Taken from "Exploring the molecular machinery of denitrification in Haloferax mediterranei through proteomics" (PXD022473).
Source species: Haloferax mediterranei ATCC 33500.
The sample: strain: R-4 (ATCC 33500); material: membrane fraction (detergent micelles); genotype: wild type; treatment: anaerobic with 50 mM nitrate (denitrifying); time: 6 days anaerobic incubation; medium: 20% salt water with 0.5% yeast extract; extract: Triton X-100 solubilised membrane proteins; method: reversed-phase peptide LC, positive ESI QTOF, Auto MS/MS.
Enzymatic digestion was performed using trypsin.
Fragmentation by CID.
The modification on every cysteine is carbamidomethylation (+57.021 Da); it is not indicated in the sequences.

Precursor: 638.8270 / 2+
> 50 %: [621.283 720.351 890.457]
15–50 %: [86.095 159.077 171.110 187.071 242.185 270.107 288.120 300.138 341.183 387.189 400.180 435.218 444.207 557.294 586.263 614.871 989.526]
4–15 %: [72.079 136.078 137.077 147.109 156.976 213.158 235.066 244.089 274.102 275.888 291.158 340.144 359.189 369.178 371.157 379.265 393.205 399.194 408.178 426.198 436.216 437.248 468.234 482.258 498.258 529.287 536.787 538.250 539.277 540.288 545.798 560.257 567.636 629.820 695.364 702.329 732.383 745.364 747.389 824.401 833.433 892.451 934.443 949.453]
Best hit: GETVGIVGESGSGK
ID confidence: 45%
Alternative assignments: GETVGLVGESGSGK (prob. 45%)
The sequence fits with Ile and with Leu.
Neutral mass: 1275.639 Da
Fragment assignments, taking the likeliest candidate: 890.457 = y10; 621.283 = y7; 720.351 = y8; 557.294 = b6; 187.071 = b2; 159.077 = a2; 288.120 = b3; 86.095 = immonium L/I; 444.207 = b5; 270.107 = b3-18; 387.189 = b4; 435.218 = y5; 989.526 = y11; 359.189 = a4; 545.798 = y12^2+; 426.198 = b5-18; 536.787 = y12-18^2+; 695.364 = b8-18; 72.079 = immonium V; 539.277 = b6-18; 213.158 = internal IV; 833.433 = y9; 274.102 = internal GES; 629.820 = precursor-18^2+; 369.178 = b4-18